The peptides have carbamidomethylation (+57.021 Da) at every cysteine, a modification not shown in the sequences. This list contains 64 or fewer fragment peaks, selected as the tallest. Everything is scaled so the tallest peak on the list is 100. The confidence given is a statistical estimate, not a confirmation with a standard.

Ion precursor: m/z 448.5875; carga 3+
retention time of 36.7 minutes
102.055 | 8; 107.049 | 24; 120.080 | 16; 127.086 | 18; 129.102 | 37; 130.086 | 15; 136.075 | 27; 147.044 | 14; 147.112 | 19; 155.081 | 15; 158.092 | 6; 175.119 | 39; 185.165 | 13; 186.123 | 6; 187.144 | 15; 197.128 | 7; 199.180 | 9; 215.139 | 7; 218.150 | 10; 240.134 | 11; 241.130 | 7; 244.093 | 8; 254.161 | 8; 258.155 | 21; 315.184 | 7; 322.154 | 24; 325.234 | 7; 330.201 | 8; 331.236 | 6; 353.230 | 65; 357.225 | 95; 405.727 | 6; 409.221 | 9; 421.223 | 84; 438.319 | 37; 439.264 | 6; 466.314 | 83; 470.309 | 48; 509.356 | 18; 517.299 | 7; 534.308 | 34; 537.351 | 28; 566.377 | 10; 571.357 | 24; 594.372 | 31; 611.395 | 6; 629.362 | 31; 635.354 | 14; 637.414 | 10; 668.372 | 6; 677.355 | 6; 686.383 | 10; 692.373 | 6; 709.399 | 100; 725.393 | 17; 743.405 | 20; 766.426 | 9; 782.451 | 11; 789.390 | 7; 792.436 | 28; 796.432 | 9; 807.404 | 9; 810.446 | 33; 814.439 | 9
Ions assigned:
y(1)+: 175.119
y(2)+: 322.154
y(3)+: 421.223
y(4)+: 534.308
y(5)+: 635.354
y(7)+: 807.404
b(2)+: 254.161
b(3)+: 353.230
b(4)+: 466.314
b(5)+: 537.351
b(6)+: 594.372
b(7)+: 709.399
b(8)+: 810.446
b(8)++: 405.727
y(1)-NH3+: 158.092
y(2)-CH4SO+: 258.155
y(3)-CH4SO+: 357.225
y(4)-CH4SO+: 470.309
y(5)-CH4SO+: 571.357
y(6)-CH4SO+: 686.383
y(7)-CH4SO+: 743.405
y(7)-H2O+: 789.390
y(8)-CH4SO+: 814.439
b(7)-NH3+: 692.373
b(8)-H2O+: 792.436
a(3)+: 325.234
a(4)+: 438.319
a(5)+: 509.356
a(6)+: 566.377
a(8)+: 782.451
internal TL-CO: 187.144
internal PV: 197.128
internal TL: 215.139
internal AGD: 244.093
Interpretation: RPVIAGDTLVM(ox)R
Confidence: 0.99
PTMs: oxidation on M11
Error: +1.2 ppm
Bonds covered: 10 of 11
Observed mass: 1342.741 Da

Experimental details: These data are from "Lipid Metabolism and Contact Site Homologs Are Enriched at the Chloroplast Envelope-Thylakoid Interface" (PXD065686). Species sampled: Lathyrus oleraceus. Sample details: material: chloroplast membrane fraction; extract: sucrose gradient membrane fraction, in-gel tryptic digest. Enzyme used for proteolysis: trypsin. Measurements were performed with Orbitrap Eclipse as the instrument.